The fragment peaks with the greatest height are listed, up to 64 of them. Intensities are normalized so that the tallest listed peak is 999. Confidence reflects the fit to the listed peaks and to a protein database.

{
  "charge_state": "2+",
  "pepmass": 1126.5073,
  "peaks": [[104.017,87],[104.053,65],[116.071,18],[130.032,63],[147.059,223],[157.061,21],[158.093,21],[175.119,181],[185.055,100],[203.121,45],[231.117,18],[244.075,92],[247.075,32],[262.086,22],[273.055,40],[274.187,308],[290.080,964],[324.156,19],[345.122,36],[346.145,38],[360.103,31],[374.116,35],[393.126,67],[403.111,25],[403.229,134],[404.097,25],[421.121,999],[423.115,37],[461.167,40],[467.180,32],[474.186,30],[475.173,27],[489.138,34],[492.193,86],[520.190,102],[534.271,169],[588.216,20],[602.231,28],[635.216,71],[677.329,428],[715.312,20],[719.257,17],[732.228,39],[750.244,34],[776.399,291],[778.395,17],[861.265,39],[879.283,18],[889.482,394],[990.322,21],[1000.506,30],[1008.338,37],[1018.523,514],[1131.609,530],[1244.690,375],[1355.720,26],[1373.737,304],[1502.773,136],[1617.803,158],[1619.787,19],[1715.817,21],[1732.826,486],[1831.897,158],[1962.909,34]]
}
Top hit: C[+71.0371]DMVDDEELLELVE[+14.0157]MEVR
Conf.: 0.40
Precursor neutral mass: 2251.000 Da
Peak assignments: 421.121 b3, 290.080 b2, 1131.609 y9, 1018.523 y8, 1732.826 y14, 677.329 y5, 889.482 y7, 1244.690 y10, 274.187 y2, 1373.737 y11, 776.399 y6, 147.059 a1, 175.119 y1, 534.271 y4, 1831.897 y15, 1617.803 y13, 1502.773 y12, 403.229 y3, 520.190 b4, 492.193 a4, 635.216 b5, 393.126 a3, 104.053 Imm-M, 203.121 MV-CO internal, 461.167 DMVD internal, 732.228 b6-H2O, 346.145 DMV internal, 1008.338 b8, 750.244 b6, 247.075 DM internal, 360.103 DDE internal, 1000.506 y8-H2O, 1355.720 y11-H2O, 403.111 b3-H2O, 262.086 a2, 1715.817 y14-NH3, 990.322 b8-H2O, 158.093 y1-NH3, 231.117 MV internal, 879.283 b7

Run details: Origin (species): Bacillus subtilis subsp. subtilis str. 168. Conditions of this sample: strain: 168. Cleavage enzyme: trypsin. The instrument was Q Exactive.